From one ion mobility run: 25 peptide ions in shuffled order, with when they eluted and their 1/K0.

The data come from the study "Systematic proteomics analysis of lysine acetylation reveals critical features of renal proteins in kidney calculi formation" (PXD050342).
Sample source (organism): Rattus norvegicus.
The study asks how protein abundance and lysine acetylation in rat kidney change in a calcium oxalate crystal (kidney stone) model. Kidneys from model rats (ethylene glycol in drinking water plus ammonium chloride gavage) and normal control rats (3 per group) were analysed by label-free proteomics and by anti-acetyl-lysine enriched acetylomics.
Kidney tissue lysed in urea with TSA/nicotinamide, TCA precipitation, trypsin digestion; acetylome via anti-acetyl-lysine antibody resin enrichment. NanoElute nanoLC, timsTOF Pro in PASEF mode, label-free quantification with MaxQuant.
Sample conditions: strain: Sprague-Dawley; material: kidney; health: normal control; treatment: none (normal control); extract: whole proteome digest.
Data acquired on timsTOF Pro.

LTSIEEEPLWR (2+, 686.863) RT 56.3 min; 1/K0 = 0.975
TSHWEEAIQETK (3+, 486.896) RT 24.6 min; 1/K0 = 0.775
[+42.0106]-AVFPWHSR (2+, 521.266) RT 57.7 min; 1/K0 = 0.884
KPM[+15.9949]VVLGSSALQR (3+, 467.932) RT 26.6 min; 1/K0 = 0.818
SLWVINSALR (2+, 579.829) RT 67.6 min; 1/K0 = 0.903
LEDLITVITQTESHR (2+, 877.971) RT 73.6 min; 1/K0 = 1.175
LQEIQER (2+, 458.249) RT 11.1 min; 1/K0 = 0.838
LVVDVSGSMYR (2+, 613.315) RT 45.7 min; 1/K0 = 0.937
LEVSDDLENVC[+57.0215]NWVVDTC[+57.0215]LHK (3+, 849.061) RT 79.0 min; 1/K0 = 1.043
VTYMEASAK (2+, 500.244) RT 14.4 min; 1/K0 = 0.846
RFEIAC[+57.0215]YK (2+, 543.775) RT 25.4 min; 1/K0 = 0.887
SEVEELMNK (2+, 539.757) RT 28.2 min; 1/K0 = 0.867
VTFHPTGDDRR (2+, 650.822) RT 8.9 min; 1/K0 = 0.968
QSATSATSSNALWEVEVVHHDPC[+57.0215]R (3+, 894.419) RT 46.3 min; 1/K0 = 1.068
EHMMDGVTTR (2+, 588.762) RT 12.8 min; 1/K0 = 0.917
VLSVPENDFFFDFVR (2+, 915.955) RT 82.0 min; 1/K0 = 1.133
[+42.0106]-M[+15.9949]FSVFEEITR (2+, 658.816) RT 31.4 min; 1/K0 = 0.986
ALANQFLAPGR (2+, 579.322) RT 43.1 min; 1/K0 = 0.900
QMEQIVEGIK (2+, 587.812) RT 38.8 min; 1/K0 = 0.930
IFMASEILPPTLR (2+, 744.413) RT 79.0 min; 1/K0 = 1.030
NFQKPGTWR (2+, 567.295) RT 17.1 min; 1/K0 = 0.902
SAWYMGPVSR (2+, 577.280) RT 46.7 min; 1/K0 = 0.898
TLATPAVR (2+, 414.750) RT 18.1 min; 1/K0 = 0.783
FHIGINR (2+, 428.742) RT 25.7 min; 1/K0 = 0.800
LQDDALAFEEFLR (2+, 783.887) RT 48.7 min; 1/K0 = 1.057